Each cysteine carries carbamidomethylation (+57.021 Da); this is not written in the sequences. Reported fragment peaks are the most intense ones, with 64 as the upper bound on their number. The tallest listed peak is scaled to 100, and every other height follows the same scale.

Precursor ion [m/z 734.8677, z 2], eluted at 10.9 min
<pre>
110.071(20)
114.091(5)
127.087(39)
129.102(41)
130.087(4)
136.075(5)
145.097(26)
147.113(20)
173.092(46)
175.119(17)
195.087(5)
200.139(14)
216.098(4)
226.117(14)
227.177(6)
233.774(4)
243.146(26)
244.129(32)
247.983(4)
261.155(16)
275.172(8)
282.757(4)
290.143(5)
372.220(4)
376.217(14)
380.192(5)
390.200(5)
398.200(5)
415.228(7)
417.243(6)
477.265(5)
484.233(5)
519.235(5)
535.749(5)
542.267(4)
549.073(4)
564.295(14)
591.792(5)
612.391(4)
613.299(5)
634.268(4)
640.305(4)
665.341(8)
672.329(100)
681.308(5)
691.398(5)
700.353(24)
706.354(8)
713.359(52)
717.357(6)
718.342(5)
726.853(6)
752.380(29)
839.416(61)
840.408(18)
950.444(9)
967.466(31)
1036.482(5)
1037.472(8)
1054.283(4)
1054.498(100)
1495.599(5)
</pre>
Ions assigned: 147.113 y1, 275.172 y3, 376.217 y4, 477.265 y5, 564.295 y6, 665.341 y7, 752.380 y8, 839.416 y9, 967.466 y10, 484.233 y10²⁺, 1054.498 y11, 613.299 y12²⁺, 173.092 b2, 244.129 b3, 415.228 b4, 717.357 b7, 129.102 y1-H2O, 130.087 y1-NH3, 200.139 y2-H2O, 950.444 y10-NH3, 1036.482 y11-H2O, 1037.472 y11-NH3, 519.235 y11-NH3²⁺, 640.305 y13-NH3²⁺, 226.117 b3-H2O, 398.200 b4-NH3, 145.097 a2, 216.098 internal-SQ, 243.146 internal-AK(carb)
ID: TAAK(carb)SQSSTSTTGAK
Confidence: 0.75
Also possible: (carb)-TAAKSQSSTSTTGAK (0.25)
From protein: DNA topoisomerase 2-alpha (TOP2A, P11388); Measured neutral mass: 1467.721 Da

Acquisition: Taxonomy: Homo sapiens. Sample details: strain: LoVo. The enzyme used for digestion was trypsin. Note that fragmentation was by HCD.